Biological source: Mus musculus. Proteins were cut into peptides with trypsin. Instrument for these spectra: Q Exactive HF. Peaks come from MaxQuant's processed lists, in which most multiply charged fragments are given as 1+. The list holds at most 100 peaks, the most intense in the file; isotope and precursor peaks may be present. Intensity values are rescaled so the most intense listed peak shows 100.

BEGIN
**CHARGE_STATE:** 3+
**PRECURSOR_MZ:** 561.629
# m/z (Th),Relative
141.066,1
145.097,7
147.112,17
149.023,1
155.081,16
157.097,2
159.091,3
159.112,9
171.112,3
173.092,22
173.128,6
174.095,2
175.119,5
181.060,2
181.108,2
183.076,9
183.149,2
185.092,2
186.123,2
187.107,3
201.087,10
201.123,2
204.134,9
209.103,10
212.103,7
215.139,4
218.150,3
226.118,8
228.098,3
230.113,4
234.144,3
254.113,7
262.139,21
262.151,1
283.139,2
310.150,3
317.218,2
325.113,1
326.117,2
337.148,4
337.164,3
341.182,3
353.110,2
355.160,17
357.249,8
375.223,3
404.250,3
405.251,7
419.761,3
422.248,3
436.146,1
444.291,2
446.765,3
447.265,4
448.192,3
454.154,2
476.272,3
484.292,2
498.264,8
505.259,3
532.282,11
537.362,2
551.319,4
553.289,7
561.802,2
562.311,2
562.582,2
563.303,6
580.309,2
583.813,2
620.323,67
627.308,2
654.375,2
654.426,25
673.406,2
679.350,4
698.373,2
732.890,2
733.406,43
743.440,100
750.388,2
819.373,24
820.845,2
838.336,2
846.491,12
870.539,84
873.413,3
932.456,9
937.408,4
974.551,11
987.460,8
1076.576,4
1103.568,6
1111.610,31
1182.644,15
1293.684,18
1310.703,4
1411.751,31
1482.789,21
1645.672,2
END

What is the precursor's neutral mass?
M = (m/z − 1.00728) × 3 = 1681.865 Da.

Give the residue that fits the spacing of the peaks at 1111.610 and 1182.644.
A gap of 71.034 fits alanine (A), residue mass 71.037.

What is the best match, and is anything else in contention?
* EAATQAHQILGSTIDK (high, 99%)

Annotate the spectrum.
y6 (620.323); y7 (733.406); y13 (1411.751); y10 (1111.610); b8-H2O (819.373); a2 (173.092); y14 (1482.789); y2 (262.139); y12-NH3 (1293.684); y1 (147.112); y11 (1182.644); y8 (846.491); b10^2 (532.282); y9 (974.551); b2 (201.087); int AH (209.103); b2-H2O (183.076); b9-H2O (932.456); int TQ-H2O (212.103); b3-H2O (254.113); y5 (563.303); int TQ (230.113); int TI (215.139); y12 (1310.703); y3 (375.223); int LG (171.112); int QAH (337.164); y4 (476.272); y14-H2O^2 (732.890); a2 isotope (174.095); int AH-CO (181.108)

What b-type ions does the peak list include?
b2 and b10.

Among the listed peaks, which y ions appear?
y1, y2, y3, y4, y5, y6, y7, y8, y9, y10, y11, y12, y13 and y14.

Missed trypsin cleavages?
No, none.

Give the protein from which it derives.
Glutamine--tRNA ligase (Qars1, Q8BML9), residues 35 to 50.